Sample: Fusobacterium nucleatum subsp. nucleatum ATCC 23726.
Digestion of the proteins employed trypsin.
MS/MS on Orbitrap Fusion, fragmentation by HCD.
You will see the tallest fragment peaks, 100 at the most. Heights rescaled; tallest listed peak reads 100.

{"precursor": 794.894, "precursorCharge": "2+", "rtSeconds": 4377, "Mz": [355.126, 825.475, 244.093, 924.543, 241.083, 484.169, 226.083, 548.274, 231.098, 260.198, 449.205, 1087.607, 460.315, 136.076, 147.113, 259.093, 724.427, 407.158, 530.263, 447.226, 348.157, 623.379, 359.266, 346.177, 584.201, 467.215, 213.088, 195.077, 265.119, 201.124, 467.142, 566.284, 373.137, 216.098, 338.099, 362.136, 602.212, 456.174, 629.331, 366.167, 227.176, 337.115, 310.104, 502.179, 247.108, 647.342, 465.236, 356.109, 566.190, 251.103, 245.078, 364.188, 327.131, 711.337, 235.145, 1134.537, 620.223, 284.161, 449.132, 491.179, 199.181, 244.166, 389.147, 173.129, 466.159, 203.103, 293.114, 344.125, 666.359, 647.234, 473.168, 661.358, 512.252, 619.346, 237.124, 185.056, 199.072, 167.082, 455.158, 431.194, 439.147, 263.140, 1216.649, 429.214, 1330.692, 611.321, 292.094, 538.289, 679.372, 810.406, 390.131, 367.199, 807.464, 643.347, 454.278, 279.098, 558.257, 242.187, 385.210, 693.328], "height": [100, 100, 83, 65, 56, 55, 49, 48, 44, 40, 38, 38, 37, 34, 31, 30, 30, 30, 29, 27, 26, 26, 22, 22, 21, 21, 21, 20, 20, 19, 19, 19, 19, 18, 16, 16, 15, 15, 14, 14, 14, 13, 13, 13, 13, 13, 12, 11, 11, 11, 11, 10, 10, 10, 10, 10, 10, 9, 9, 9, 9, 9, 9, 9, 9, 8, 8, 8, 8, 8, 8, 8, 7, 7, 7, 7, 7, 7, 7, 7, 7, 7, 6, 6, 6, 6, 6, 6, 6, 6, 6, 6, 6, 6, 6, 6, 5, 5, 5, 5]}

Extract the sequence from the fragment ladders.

The 2+ precursor at m/z 794.894 corresponds to a neutral mass of 1587.773 Da.

Starting from water plus a proton (19.018), the y series reads from the C-terminus:
y1 147.113: +128.095 = K
y2 260.198: +113.085 = L/I
y3 359.266: +99.068 = V
y4 460.315: +101.049 = T
y5 623.379: +163.064 = Y
y6 724.427: +101.048 = T
y7 825.475: +101.048 = T
y8 924.543: +99.068 = V
y9 1087.607: +163.064 = Y
y10 1216.649: +129.042 = E
y11 1330.692: +114.043 = N
From the final y ion to the whole peptide (MH+): 258.09 = perhaps E + E

Stepping through the b ions from the N-terminus, beginning from a proton (1.007):
b2 259.093: +258.086 = perhaps E + E
b3 373.137: +114.044 = N
b4 502.179: +129.042 = E

Combined: <gap 258.086>NEYVTTYTVLK. These steps give only the mass of each gap. Mass does not tell L from I, so L stands for either.

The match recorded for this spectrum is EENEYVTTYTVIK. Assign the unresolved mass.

- EE: calculated 258.085, observed 258.086
Total: 1587.767 Da calculated, 1587.773 Da from the precursor.

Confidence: 99%
Annotated peaks:
y_1	147.113
y_2	260.198
y_3	359.266
y_4	460.315
y_5	623.379
y_6	724.427
y_7	825.475
y_8	924.543
y_9	1087.607
y_10	1216.649
y_11	1330.692
b_2	259.093
b_3	373.137
b_4	502.179
y_2-H2O	242.187
y_7-H2O	807.464
b_2-H2O	241.083
b_3-H2O	355.126
b_3-NH3	356.109
b_4-H2O	484.169
b_5-H2O	647.234
a_2	231.098
internal VT-CO	173.129
internal VT	201.124
internal TT	203.103
internal EN-CO	216.098
internal EN-H2O	226.083
internal YV-CO	235.145
internal TY-CO	237.124
internal EN	244.093
internal TY-H2O	247.108
internal YV	263.140
internal TY	265.119
internal EY	293.114
internal YVT-H2O	346.177
internal TTY-H2O	348.157
internal YVT	364.188
internal TTY	366.167
internal NEY-H2O	389.147
internal NEY	407.158
internal YVTT	465.236
internal TTYT	467.215
Imm-Y	136.076